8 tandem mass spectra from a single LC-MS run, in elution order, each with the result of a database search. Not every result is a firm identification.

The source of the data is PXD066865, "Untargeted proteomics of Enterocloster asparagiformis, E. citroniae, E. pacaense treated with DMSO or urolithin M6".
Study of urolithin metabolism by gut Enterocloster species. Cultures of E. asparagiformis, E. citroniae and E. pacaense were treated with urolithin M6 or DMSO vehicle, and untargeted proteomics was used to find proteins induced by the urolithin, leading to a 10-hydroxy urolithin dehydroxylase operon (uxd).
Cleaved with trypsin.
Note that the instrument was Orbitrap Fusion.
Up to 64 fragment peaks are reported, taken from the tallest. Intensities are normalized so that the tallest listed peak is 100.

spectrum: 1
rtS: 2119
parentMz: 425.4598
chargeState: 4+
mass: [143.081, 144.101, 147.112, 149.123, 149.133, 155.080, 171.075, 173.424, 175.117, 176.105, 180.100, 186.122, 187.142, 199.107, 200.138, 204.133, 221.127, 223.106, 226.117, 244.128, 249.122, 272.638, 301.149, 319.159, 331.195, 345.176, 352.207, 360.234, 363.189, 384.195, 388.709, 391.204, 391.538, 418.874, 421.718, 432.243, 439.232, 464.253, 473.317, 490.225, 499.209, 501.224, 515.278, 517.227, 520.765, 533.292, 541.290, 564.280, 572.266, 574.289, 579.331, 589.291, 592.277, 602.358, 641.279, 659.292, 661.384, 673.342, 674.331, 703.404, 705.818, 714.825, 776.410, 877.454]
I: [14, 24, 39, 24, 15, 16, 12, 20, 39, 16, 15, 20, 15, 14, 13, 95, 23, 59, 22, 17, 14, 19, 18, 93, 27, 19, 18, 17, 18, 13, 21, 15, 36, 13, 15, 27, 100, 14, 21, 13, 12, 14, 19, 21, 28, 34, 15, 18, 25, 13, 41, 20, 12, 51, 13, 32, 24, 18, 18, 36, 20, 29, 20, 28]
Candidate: AAKDGESYTDKTIN(+0.98)GK (prob. 0.99)
Error: -0.4 ppm
Share of listed intensity explained: 50%
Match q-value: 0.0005
Matched peaks: 439.232 y8²⁺, 204.133 y2, 319.159 y3, 147.112 y1, 533.292 y5, 659.292 b7, 714.825 y13²⁺, 877.454 y8, 520.765 y9²⁺, 331.195 y6²⁺, 432.243 y4, 572.266 b6, 661.384 y6, 388.709 y7²⁺, 186.122 y2-H2O, 705.818 y13-H2O²⁺, 776.410 y7, 345.176 int TDK, 515.278 y5-H2O, 301.149 y3-H2O, 564.280 y10²⁺, 244.128 int KD, 143.081 b2, 641.279 b7-H2O, 200.138 int AK

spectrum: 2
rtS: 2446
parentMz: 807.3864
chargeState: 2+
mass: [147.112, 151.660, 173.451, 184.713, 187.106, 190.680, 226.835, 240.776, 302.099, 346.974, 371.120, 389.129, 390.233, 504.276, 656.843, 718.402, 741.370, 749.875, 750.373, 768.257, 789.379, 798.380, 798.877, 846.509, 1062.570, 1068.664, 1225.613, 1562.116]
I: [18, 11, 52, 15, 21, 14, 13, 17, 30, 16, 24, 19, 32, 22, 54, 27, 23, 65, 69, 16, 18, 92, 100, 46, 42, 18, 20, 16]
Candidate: DGESYTDKTINGK(+58.01)K (prob. 0.70); or something unlisted (prob. 0.30)
Matched peaks: 798.877 p-NH3²⁺, 798.380 p-H2O²⁺, 750.373 y13²⁺+i, 749.875 y13²⁺, 656.843 y11²⁺, 846.509 y7, 1062.570 y9, 390.233 y3, 302.099 b3, 718.402 y6, 371.120 b4-H2O, 741.370 y13-NH3²⁺, 504.276 y4, 389.129 b4, 147.112 y1, 768.257 b7

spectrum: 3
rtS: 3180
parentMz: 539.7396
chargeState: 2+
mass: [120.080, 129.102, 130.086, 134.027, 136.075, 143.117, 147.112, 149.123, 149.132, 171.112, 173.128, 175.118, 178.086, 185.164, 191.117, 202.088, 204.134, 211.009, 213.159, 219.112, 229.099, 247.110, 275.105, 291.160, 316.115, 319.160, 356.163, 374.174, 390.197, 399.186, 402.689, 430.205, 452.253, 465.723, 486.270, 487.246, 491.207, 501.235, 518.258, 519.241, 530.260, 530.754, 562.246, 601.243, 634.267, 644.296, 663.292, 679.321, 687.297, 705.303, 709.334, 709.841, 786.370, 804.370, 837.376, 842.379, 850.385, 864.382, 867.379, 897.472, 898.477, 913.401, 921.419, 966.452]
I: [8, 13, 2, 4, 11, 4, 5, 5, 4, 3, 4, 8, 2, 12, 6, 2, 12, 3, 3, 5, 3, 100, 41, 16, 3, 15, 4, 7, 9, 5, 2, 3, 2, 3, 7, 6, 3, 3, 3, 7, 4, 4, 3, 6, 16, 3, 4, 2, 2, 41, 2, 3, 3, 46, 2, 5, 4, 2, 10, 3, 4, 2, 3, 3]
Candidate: C[+58.0055]IVADEAN[+0.9840]GK (prob. 0.90)
Matched peaks: 247.110 a2, 804.370 y8, 275.105 b2, 705.303 y7, 634.267 y6, 319.160 y3, 129.102 y1-H2O, 204.134 y2, 185.164 int IV-CO, 390.197 y4, 519.241 y5, 374.174 b3, 147.112 y1, 134.027 a1, 356.163 b3-H2O, 143.117 int VA-CO, 213.159 int IV, 316.115 int ADE, 171.112 int VA, 687.297 y7-H2O, 130.086 y1-NH3, 402.689 y8²⁺

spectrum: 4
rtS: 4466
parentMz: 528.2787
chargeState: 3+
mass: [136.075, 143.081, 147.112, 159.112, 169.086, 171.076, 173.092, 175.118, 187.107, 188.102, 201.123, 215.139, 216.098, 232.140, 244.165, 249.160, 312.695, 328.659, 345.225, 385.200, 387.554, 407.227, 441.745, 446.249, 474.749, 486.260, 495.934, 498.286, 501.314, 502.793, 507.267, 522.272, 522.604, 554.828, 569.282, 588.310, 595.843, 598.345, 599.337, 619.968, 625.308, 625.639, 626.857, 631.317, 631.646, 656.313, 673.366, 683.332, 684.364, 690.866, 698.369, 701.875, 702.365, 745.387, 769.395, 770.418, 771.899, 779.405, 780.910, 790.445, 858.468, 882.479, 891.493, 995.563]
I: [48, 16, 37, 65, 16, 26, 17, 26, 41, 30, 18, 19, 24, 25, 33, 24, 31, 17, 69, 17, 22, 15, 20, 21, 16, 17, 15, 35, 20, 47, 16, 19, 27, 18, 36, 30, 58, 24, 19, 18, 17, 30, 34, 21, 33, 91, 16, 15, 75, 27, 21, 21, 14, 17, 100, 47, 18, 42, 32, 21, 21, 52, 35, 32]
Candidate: NTN(+0.98)GSILIISHQER (prob. 0.90)
Error: +2.0 ppm
Share of listed intensity explained: 36%
Matched peaks: 769.395 y6, 656.313 y5, 684.364 y12²⁺, 882.479 y7, 569.282 y4, 498.286 y8²⁺, 626.857 y11²⁺, 995.563 y8, 188.102 a2, 522.604 p-NH3³⁺, 175.118 y1, 598.345 y10²⁺, 216.098 b2, 441.745 y7²⁺, 522.272 p-H2O³⁺, 554.828 y9²⁺, 328.659 y5²⁺, 385.200 y6²⁺, 683.332 b7-H2O

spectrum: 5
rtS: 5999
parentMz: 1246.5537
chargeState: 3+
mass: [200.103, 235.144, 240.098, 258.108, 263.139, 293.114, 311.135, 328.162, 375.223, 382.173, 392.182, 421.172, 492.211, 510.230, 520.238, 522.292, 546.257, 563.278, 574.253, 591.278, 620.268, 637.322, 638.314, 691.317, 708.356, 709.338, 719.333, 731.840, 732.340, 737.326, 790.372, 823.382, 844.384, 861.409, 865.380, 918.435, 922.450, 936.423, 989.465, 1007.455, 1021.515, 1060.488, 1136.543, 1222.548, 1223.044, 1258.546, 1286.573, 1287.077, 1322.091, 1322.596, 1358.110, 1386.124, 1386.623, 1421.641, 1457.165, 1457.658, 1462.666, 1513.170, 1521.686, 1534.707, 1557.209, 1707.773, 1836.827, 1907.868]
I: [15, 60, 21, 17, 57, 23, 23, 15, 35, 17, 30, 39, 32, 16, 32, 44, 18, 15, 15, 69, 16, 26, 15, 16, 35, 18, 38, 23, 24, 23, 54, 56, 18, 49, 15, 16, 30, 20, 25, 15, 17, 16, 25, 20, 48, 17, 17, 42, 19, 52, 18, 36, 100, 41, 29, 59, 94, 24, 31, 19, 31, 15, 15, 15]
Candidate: no peptide assigned

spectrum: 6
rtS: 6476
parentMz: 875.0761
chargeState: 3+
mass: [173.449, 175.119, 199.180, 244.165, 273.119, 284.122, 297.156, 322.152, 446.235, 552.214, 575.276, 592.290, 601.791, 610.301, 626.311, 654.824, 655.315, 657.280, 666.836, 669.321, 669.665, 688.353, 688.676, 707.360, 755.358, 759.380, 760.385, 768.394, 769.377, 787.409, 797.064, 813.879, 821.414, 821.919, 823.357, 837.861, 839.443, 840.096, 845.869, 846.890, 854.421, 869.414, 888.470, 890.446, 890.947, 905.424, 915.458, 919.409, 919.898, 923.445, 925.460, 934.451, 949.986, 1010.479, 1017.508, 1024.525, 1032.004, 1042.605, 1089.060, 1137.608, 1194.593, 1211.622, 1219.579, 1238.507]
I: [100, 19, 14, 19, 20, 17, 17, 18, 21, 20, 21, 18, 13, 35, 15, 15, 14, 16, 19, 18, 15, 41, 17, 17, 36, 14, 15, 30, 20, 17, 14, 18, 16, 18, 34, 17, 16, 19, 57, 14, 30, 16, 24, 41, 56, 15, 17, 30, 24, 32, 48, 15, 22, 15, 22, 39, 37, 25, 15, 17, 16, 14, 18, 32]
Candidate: SGGAIEATVFPGGQLGNDEGTIDDM(+15.99)R (prob. 0.85); or something unlisted (prob. 0.15)
Error: +7.5 ppm
Share of listed intensity explained: 19%
Matched peaks: 845.869 y16²⁺, 823.357 y7, 1238.507 y11, 768.394 b9-H2O, 919.409 y17²⁺, 552.214 y4, 273.119 b4, 175.119 y1, 322.152 y2, 669.321 b8-H2O, 915.458 b10-H2O

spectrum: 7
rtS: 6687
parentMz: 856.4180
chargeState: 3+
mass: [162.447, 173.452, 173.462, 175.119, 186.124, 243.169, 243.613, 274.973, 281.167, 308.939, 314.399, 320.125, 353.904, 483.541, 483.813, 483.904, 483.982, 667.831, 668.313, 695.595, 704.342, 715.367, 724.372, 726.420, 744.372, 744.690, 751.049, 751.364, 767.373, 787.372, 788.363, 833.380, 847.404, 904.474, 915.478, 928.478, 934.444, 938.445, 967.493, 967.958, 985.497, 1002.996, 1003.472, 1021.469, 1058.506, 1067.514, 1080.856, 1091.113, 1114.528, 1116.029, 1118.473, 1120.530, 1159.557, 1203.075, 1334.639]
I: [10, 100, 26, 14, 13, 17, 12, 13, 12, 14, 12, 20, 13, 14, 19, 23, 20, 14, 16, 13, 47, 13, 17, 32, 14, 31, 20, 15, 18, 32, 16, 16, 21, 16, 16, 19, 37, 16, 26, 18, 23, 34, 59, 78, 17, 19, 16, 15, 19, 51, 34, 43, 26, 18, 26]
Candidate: ALRGNTISN[+0.9840]GEYGLVSTEPC[+58.0055]WIK (prob. 0.85); or something unlisted (prob. 0.15)
Matched peaks: 1021.469 y8, 1003.472 y8-H2O, 704.342 y5, 1120.530 y9, 934.444 y7, 726.420 b7, 967.493 b10-H2O, 1334.639 b13, 985.497 b10, 1114.528 b11, 928.478 b9, 724.372 b14²⁺, 243.169 y2-NH3, 833.380 y6, 667.831 b13²⁺, 715.367 b14-H2O²⁺

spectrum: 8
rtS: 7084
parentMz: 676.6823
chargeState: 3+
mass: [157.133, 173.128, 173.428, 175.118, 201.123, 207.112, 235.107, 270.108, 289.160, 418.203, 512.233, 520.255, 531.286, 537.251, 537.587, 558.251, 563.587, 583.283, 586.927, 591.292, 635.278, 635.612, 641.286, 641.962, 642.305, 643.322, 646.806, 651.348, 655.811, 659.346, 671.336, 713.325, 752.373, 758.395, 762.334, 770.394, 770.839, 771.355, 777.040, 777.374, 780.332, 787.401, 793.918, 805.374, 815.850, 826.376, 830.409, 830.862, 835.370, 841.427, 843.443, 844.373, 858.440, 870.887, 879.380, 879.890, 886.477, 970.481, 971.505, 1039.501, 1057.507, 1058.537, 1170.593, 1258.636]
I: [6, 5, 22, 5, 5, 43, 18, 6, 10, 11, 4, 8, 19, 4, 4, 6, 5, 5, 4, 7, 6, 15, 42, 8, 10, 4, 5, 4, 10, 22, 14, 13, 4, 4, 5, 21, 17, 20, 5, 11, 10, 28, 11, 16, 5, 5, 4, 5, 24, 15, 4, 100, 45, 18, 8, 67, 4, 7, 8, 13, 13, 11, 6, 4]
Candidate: DKDAQLVAESIAQQLENR (prob. 0.99)
Error: -1.6 ppm
Share of listed intensity explained: 27%
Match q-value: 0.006
Matched peaks: 858.440 y7, 787.401 y6, 659.346 y5, 770.394 b7, 531.286 y4, 671.336 b6, 1039.501 b10-H2O, 1057.507 b10, 418.203 y3, 289.160 y2, 520.255 b10-H2O²⁺, 970.481 b9, 558.251 b5, 1170.593 b11, 175.118 y1, 1258.636 y11